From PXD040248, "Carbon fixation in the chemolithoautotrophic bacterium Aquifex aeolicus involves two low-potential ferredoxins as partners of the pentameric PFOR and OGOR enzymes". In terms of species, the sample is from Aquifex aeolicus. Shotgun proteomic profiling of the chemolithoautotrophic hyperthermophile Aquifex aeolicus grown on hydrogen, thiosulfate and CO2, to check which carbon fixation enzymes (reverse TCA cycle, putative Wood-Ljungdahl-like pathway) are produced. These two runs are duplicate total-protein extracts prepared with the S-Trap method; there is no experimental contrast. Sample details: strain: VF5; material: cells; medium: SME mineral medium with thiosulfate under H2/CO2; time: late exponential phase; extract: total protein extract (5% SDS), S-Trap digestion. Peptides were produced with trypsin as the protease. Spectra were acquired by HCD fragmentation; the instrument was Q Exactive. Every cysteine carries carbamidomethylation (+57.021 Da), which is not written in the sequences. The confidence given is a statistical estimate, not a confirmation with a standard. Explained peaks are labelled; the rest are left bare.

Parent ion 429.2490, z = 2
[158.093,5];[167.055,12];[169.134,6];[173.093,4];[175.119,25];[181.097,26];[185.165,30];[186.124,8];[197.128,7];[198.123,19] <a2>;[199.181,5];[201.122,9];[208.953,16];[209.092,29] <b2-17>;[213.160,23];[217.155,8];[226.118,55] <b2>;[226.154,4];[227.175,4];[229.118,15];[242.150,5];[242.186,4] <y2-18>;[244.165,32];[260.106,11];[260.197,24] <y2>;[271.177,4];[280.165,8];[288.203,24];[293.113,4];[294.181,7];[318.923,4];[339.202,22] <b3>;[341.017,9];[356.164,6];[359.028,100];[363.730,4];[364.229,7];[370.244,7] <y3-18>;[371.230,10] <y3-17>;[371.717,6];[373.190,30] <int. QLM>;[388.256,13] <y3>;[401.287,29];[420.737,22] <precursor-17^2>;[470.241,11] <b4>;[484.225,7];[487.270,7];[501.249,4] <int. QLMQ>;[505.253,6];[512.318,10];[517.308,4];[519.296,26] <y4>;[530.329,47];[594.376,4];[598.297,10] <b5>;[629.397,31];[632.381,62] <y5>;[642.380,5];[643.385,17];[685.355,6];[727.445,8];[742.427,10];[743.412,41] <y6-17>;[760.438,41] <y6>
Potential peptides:
1. PQLMQLK: 0.99
Modified residues: none; Elemental formula: C38H68N10O10S; Calculated mass: 856.4841 Da; Matched intensity: 40%; Bond coverage: 5 of 6; From protein: Cytochrome c552 (cycB1, O66981); Residues: 142-148; Organism: Aquifex aeolicus; Precursor neutral mass: 856.483 Da; Residues the ladder does not order: L6-K7